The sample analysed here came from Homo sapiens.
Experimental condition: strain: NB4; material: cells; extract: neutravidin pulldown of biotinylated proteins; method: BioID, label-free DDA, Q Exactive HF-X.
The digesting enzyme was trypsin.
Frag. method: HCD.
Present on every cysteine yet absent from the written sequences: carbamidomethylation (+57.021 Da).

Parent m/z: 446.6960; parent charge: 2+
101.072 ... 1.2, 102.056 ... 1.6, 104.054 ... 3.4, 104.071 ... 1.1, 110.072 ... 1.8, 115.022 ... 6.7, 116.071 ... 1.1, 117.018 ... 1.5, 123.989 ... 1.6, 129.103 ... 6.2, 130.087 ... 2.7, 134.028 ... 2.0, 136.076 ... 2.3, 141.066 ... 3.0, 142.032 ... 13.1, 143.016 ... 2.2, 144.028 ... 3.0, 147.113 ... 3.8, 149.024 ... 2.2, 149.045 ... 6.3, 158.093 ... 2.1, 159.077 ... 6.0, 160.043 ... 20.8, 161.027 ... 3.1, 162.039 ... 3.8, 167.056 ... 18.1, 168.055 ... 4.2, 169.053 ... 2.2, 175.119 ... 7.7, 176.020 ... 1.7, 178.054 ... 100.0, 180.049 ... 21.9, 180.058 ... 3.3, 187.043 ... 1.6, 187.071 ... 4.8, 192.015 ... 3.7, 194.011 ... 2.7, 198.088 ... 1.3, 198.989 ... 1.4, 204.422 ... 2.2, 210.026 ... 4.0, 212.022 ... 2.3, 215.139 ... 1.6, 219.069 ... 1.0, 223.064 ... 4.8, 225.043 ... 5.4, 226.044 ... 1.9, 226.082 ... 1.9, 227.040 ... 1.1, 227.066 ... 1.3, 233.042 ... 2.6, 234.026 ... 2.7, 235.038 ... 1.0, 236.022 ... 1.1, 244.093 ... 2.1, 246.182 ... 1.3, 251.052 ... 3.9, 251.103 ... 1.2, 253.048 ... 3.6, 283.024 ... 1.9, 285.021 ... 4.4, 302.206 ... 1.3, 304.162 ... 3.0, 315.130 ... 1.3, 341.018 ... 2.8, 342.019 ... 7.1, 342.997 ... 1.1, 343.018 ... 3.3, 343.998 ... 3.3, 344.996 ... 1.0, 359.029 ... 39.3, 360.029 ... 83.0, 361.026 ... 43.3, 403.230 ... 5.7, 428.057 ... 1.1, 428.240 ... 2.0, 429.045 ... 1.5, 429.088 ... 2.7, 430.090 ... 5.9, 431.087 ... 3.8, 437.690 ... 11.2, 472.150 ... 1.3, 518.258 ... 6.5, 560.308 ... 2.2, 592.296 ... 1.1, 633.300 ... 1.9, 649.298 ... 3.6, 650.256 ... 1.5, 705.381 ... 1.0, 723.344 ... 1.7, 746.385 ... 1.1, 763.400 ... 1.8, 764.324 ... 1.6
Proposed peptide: QDMDVER
Assignment confidence: 90%
Also possible: none found
Modifications: none
Calculated monoisotopic mass: 891.3756 Da
Backbone bonds with an ion: 6 of 6
From protein: Probable JmjC domain-containing histone demethylation protein 2C (JMJD1C, Q15652)
Taxon: Homo sapiens
Residues the ladder does not order: none
Labelled peaks: 101.07 a(1) | 102.06 Imm-E | 104.05 Imm-M | 158.09 y(1)-NH3 | 175.12 y(1) | 226.08 b(2)-H2O | 227.07 b(2)-NH3 | 244.09 b(2) | 304.16 y(2) | 403.23 y(3) | 437.69 precursor-H2O(2+) | 472.15 b(4)-H2O | 518.26 y(4) | 649.30 y(5) | 764.32 y(6)